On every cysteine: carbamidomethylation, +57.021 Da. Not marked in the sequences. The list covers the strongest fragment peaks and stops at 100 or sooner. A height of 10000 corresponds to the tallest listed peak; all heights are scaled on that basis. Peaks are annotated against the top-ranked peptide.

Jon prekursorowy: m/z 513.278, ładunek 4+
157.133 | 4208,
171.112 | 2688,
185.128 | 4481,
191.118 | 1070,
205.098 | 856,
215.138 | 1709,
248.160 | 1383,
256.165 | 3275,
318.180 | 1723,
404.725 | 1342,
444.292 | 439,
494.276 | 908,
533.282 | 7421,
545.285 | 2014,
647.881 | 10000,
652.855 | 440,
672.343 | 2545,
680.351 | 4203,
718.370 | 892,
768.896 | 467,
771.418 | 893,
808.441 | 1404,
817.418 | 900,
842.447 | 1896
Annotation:
248.160  y2 +TK
652.855  y13(2+)
718.370  y14(2+) +M
768.896  y15(2+) +T
817.418  y16(2+) +P
545.285  y16(3+)
171.112  b2 +IG
318.180  b3 +F
Top candidate: IGFVPTMGNLHSGHAALVTK
Probability: 0.90
Lower-ranked matches: none close
Molecular formula: C92H148N26O25S; Theoretical neutral mass: 2049.0830 Da; Share of listed intensity explained: 18%; Bonds covered: 7 of 19; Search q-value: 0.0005; Protein match: Pantothenate synthetase (panC, Q88DW8); Measured neutral mass: 2049.083 Da; Order not fixed by the main ion series: I1-G2, G8-V18, T19-K20

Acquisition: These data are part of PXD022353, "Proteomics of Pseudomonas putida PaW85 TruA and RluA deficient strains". organism=Pseudomonas putida KT2440. Conditions of this sample: strain: PaW85 (KT2440 isogenic); material: whole cells; genotype: wild type; medium: M9 glucose + casamino acids; time: mid-log phase. Digestion enzyme: trypsin. The instrument used was LTQ Orbitrap XL.